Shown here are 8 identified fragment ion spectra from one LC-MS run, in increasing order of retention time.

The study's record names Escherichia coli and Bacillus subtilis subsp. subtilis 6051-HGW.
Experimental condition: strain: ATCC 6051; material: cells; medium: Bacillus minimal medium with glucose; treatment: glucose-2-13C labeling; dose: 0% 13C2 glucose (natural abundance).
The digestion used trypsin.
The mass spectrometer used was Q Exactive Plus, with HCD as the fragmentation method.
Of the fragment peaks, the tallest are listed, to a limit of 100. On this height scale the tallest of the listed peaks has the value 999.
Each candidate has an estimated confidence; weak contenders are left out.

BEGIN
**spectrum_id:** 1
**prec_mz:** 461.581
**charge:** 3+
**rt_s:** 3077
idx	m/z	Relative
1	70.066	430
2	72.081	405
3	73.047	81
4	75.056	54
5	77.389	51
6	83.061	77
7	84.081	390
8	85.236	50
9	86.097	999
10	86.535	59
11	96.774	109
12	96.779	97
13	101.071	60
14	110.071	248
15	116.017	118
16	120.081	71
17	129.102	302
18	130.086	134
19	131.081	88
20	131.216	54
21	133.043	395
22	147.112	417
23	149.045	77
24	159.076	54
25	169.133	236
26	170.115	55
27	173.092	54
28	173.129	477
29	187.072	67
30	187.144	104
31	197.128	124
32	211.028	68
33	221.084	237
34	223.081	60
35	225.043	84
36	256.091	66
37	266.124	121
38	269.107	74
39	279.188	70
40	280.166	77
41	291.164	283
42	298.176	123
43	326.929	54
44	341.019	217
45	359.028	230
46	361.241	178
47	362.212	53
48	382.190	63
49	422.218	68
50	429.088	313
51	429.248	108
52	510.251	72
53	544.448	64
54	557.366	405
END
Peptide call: LMHQVGC[Carbamidomethyl]PVTIK
Est. probability: 0.90
Also possible: none found
Order not fixed by the main ion series: L1-H3, V5-C7, P8-V9, T10-I11
Interpreted peaks: 70.066 is imm. P, 72.081 is imm. V, 84.081 is imm. K-NH3, 86.097 is imm. L/I, 101.071 is imm. Q, 110.071 is imm. H, 129.102 is y1-H2O, 130.086 is y1-NH3, 133.043 is imm. C(cam), 147.112 is y1, 279.188 is y5++, 280.166 is int. PVT-H2O, 298.176 is int. PVT, 361.241 is y3, 382.190 is b3, 422.218 is int. HQVG, 510.251 is b4, 557.366 is y5

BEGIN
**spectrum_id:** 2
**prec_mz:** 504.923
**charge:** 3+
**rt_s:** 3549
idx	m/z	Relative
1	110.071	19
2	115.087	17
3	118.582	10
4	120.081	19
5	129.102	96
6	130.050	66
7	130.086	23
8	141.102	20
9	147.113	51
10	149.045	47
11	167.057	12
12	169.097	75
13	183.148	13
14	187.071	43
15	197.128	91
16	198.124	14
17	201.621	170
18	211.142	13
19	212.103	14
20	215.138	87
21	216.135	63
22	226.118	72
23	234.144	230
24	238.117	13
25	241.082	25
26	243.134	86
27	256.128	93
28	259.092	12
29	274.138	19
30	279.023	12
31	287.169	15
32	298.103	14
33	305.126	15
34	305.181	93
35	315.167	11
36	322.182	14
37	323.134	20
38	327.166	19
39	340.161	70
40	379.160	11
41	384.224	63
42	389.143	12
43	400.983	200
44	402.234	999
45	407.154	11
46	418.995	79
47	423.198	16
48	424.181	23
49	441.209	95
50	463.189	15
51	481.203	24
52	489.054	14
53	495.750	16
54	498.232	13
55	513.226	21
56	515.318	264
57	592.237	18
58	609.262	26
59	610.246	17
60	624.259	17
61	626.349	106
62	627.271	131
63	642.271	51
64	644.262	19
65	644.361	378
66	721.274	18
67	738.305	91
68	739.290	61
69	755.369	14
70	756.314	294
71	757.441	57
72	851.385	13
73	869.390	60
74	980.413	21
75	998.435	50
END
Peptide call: NPQTGEEIEIPASK
Est. probability: 0.98
Also possible: none found
Order not fixed by the main ion series: N1-P2
Interpreted peaks: 129.102 is y1-H2O, 130.086 is y1-NH3, 141.102 is int. PA-CO, 147.113 is y1, 169.097 is int. PA, 183.148 is int. IP-CO, 187.071 is int. GE, 198.124 is int. PQ-CO, 201.621 is y4++, 211.142 is int. IP, 212.103 is b2, 215.138 is int. EI-CO, 216.135 is y2-H2O, 226.118 is int. PQ, 234.144 is y2, 238.117 is int. PAS-H2O, 241.082 is int. EE-H2O, 243.134 is int. EI, 256.128 is int. PAS, 259.092 is int. EE, 287.169 is y3-H2O, 305.181 is y3, 323.134 is b3-NH3, 327.166 is int. PQT, 340.161 is b3, 384.224 is y4-H2O, 402.234 is y4, 423.198 is b4-H2O, 424.181 is b4-NH3, 441.209 is b4, 481.203 is b5-NH3, 498.232 is b5, 513.226 is int. PQTGE, 515.318 is y5, 609.262 is b6-H2O, 610.246 is b6-NH3, 626.349 is y6-H2O, 627.271 is b6, 642.271 is int. PQTGEE, 644.361 is y6, 738.305 is b7-H2O, 739.290 is b7-NH3, 756.314 is b7, 757.441 is y7, 851.385 is b8-H2O, 869.390 is b8, 998.435 is b9

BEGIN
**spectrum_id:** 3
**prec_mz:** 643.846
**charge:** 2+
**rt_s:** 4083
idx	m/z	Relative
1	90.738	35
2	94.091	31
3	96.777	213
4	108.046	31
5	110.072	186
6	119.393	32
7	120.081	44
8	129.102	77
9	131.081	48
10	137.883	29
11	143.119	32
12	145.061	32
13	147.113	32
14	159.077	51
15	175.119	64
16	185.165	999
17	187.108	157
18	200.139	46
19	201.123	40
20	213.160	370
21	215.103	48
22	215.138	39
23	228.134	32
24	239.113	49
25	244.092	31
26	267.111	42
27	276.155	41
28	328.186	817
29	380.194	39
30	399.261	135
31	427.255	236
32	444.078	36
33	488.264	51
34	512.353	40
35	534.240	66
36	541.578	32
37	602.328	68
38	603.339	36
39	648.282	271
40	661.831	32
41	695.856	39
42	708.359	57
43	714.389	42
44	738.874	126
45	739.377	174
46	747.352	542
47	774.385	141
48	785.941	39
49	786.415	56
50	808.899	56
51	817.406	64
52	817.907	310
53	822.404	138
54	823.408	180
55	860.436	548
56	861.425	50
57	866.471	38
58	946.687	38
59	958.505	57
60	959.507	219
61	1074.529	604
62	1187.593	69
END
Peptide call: VLDVIVNEEEK
Est. probability: 0.99
Also possible: none found
Order not fixed by the main ion series: V1-L2
Interpreted peaks: 129.102 is y1-H2O, 147.113 is y1, 185.165 is a2, 187.108 is int. DV-CO, 213.160 is b2, 215.103 is int. DV, 244.092 is int. NE, 276.155 is y2, 328.186 is b3, 399.261 is a4, 427.255 is b4, 534.240 is y4, 648.282 is y5, 747.352 is y6, 860.436 is y7, 959.507 is y8, 1074.529 is y9

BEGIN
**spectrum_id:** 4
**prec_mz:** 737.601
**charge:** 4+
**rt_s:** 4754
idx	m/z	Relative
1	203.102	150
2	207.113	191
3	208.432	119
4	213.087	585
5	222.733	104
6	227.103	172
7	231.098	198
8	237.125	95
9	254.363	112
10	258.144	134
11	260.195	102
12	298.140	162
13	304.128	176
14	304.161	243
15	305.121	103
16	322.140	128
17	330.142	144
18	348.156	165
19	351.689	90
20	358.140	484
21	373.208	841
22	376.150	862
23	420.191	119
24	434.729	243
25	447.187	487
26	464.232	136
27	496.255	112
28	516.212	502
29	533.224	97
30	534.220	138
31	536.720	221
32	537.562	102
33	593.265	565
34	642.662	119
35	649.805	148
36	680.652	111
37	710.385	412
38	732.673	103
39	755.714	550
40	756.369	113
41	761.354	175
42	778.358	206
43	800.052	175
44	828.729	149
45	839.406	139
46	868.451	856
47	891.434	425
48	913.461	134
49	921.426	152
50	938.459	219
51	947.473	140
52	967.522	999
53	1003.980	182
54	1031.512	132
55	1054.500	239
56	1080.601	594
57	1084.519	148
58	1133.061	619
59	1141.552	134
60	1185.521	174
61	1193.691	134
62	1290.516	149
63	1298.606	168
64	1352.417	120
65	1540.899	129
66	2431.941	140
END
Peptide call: ETYASMPEDERENAMLIVSAHSLPEK
Est. probability: 0.90
Also possible: none found
Order not fixed by the main ion series: E1-T2, Y3-M6, P7-M15, S19-A20, H21-L23, P24-K26
Interpreted peaks: 203.102 is a2, 213.087 is b2-H2O, 227.103 is int. PE, 231.098 is b2, 258.144 is y2-H2O, 304.128 is int. YAS-H2O, 322.140 is int. YAS, 358.140 is int. MPE, 373.208 is y3, 376.150 is b3-H2O, 434.729 is y8++, 447.187 is b4-H2O, 534.220 is b5-H2O, 710.385 is y6, 755.714 is y20+++, 868.451 is y8, 967.522 is y9, 1080.601 is y10, 1133.061 is y20++, 1193.691 is y11

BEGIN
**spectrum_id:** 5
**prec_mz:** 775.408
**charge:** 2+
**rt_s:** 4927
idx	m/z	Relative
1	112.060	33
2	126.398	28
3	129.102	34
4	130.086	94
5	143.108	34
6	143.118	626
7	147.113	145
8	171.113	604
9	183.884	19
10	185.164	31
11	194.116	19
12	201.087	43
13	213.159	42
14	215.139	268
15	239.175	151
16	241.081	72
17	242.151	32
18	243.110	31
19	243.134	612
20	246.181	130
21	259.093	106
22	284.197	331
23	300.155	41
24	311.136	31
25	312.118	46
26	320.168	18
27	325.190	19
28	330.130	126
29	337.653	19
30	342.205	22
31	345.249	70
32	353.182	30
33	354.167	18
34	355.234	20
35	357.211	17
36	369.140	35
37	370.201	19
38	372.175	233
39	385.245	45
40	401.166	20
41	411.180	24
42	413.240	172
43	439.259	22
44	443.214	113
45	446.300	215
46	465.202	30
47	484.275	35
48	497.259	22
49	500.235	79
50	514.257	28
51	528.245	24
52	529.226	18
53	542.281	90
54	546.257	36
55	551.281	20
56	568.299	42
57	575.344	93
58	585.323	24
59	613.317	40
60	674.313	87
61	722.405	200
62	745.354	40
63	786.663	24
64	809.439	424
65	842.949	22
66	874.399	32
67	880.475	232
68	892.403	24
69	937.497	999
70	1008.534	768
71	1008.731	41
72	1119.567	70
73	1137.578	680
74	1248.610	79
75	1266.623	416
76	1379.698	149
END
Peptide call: AVLEEAGASFETVVK
Est. probability: 0.99
Also possible: none found
Order not fixed by the main ion series: A1-V2
Interpreted peaks: 129.102 is y1-H2O, 130.086 is y1-NH3, 143.118 is a2, 147.113 is y1, 171.113 is b2, 185.164 is int. VL-CO, 201.087 is int. EA, 213.159 is int. VL, 215.139 is int. LE-CO, 241.081 is int. EE-H2O, 243.134 is int. LE, 246.181 is y2, 259.093 is int. EE, 284.197 is b3, 312.118 is int. EEA-H2O, 330.130 is int. EEA, 342.205 is int. VLE, 345.249 is y3, 354.167 is int. LEE-H2O, 372.175 is int. LEE, 385.245 is a4, 413.240 is b4, 443.214 is int. LEEA, 446.300 is y4, 542.281 is b5, 575.344 is y5, 585.323 is a6, 613.317 is b6, 722.405 is y6, 809.439 is y7, 880.475 is y8, 937.497 is y9, 1008.534 is y10, 1119.567 is y11-H2O, 1137.578 is y11, 1248.610 is y12-H2O, 1266.623 is y12, 1379.698 is y13

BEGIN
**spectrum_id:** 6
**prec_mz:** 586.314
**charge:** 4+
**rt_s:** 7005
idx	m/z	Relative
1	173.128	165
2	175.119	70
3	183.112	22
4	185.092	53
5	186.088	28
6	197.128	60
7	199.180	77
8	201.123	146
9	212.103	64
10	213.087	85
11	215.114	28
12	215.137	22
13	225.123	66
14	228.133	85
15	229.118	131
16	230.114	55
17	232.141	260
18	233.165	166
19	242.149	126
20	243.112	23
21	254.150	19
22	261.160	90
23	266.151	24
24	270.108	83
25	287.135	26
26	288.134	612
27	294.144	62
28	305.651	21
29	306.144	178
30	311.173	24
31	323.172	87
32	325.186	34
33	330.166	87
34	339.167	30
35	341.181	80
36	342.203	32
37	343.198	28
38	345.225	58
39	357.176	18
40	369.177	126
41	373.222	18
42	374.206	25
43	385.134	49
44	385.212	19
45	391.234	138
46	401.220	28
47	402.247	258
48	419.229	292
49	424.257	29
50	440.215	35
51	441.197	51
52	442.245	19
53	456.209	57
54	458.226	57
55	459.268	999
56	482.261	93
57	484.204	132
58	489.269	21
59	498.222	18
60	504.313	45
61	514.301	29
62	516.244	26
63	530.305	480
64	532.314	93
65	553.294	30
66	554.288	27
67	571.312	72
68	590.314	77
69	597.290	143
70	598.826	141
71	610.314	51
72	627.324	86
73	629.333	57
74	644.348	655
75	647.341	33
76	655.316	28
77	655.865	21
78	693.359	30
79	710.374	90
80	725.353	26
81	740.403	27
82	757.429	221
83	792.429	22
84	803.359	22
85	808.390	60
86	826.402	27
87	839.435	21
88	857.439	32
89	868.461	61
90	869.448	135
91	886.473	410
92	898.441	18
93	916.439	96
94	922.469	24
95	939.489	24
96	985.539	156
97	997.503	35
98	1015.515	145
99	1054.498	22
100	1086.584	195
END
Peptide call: GTFIIDPDGVIQTVEINAGGIGR
Est. probability: 0.99
Also possible: none found
Order not fixed by the main ion series: G1-F3, P7-G9, I11-Q12
Interpreted peaks: 173.128 is int. TV-CO, 175.119 is y1, 183.112 is int. TV-H2O, 185.092 is int. DP-CO, 186.088 is int. NA, 201.123 is int. TV, 212.103 is int. QT-H2O, 213.087 is int. DP, 215.114 is y2-NH3, 228.133 is int. IN, 229.118 is int. ID, 230.114 is int. QT, 232.141 is y2, 233.165 is int. FI-CO, 242.149 is int. IQ, 261.160 is int. FI, 270.108 is int. PDG, 288.134 is b3-H2O, 306.144 is b3, 325.186 is int. IQT-H2O, 330.166 is int. TVE, 339.167 is int. EIN-H2O, 342.203 is int. IID, 343.198 is int. IQT, 345.225 is y3, 357.176 is int. EIN, 369.177 is int. PDGV, 385.134 is int. DPDG, 391.234 is a4, 401.220 is b4-H2O, 402.247 is y4, 419.229 is b4, 441.197 is int. IDPD, 442.245 is y5-NH3, 458.226 is int. QTVE, 459.268 is y5, 482.261 is int. PDGVI, 489.269 is int. FIID, 514.301 is b5-H2O, 530.305 is y6, 532.314 is b5, 598.826 is y12-H2O++, 627.324 is y7-NH3, 629.333 is b6-H2O, 644.348 is y7, 647.341 is b6, 655.865 is y13-NH3++, 740.403 is y8-NH3, 757.429 is y8, 868.461 is y9-H2O, 869.448 is y9-NH3, 886.473 is y9, 898.441 is b9-H2O, 916.439 is b9, 985.539 is y10, 997.503 is b10-H2O, 1015.515 is b10, 1086.584 is y11

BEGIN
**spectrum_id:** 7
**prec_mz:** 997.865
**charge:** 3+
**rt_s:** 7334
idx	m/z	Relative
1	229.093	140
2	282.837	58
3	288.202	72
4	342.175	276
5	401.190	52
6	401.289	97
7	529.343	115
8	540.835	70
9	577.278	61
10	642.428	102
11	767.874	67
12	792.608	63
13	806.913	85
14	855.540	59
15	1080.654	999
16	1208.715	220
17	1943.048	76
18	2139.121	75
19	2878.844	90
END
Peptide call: NNILSQASQAMLAQANQQPQNVLQLLR
Est. probability: 0.90
Also possible: none found
Order not fixed by the main ion series: L4-Q17, P19-Q20, N21-V22, L26-R27
Interpreted peaks: 229.093 is b2, 288.202 is y2, 342.175 is b3, 401.289 is y3, 529.343 is y4, 540.835 is y9++, 642.428 is y5, 855.540 is y7, 1080.654 is y9, 1208.715 is y10

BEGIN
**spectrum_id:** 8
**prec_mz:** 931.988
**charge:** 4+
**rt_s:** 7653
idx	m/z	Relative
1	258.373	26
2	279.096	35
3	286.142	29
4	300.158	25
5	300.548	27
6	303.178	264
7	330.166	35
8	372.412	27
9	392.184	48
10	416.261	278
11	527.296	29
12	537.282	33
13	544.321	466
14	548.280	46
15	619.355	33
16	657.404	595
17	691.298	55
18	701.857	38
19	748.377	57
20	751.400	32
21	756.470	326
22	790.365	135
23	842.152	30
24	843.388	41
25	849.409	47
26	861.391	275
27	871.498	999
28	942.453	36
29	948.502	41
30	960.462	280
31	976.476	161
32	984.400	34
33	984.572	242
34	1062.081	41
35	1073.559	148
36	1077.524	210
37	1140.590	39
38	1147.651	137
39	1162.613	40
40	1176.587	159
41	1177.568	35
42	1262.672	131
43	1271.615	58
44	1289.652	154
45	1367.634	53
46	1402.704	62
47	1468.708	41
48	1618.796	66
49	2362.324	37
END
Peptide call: VADEFDLAVISEIVTPAHIEEALDYIDVIQIGAR
Est. probability: 0.90
Also possible: none found
Order not fixed by the main ion series: V1-D3, E4-L7, S11-I13, V14-T15, P16-L23, G32-R34
Interpreted peaks: 279.096 is int. DY, 286.142 is b3, 300.158 is int. DLA, 303.178 is y3, 330.166 is int. ISE, 392.184 is int. LDY, 416.261 is y4, 527.296 is y5-NH3, 544.321 is y5, 548.280 is int. PAHIE, 657.404 is y6, 756.470 is y7, 790.365 is b7, 843.388 is b8-H2O, 861.391 is b8, 871.498 is y8, 942.453 is b9-H2O, 960.462 is b9, 984.572 is y9, 1062.081 is y19++, 1073.559 is b10, 1147.651 is y10, 1262.672 is y11, 1271.615 is b12-H2O, 1289.652 is b24++, 1402.704 is b13